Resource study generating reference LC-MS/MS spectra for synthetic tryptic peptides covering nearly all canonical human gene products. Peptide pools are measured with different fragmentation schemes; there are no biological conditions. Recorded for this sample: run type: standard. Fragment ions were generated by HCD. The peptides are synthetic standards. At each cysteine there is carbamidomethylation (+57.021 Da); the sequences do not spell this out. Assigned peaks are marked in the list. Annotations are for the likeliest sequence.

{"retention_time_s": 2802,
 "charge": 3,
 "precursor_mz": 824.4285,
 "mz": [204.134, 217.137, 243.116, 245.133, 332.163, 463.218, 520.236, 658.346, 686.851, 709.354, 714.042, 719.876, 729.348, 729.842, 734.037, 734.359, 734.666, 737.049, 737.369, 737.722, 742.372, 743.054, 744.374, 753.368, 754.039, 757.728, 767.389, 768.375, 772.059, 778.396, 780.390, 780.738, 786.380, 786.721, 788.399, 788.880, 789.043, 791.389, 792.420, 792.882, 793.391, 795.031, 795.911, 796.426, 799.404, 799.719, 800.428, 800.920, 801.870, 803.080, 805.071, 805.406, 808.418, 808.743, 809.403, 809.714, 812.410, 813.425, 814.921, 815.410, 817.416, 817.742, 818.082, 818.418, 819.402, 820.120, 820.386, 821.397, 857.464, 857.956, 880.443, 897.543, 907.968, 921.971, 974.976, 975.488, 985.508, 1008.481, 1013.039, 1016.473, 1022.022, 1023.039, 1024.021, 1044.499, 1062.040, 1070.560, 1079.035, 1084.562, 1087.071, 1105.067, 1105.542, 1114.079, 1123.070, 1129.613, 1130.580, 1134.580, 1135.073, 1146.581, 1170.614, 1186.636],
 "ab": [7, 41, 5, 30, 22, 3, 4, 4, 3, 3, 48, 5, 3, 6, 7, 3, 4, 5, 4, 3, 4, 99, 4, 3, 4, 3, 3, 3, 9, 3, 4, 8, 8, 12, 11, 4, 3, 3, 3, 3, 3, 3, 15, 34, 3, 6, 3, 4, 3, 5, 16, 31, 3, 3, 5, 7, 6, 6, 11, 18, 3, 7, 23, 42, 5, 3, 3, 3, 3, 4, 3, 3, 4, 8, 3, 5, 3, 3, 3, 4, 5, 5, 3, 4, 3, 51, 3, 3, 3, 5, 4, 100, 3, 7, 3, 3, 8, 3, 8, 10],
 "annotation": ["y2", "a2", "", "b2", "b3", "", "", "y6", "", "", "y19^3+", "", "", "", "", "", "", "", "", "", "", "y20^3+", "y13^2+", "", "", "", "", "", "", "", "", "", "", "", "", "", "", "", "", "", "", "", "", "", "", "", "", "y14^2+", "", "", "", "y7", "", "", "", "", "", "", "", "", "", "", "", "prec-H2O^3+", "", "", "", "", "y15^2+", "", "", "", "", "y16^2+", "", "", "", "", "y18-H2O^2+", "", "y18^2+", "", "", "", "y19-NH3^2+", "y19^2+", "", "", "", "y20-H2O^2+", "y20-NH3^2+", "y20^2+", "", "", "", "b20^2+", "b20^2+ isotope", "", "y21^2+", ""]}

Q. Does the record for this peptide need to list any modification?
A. Nope.

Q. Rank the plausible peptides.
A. MISPSLELLHSGLCKFPEVEGK
Probability: 99%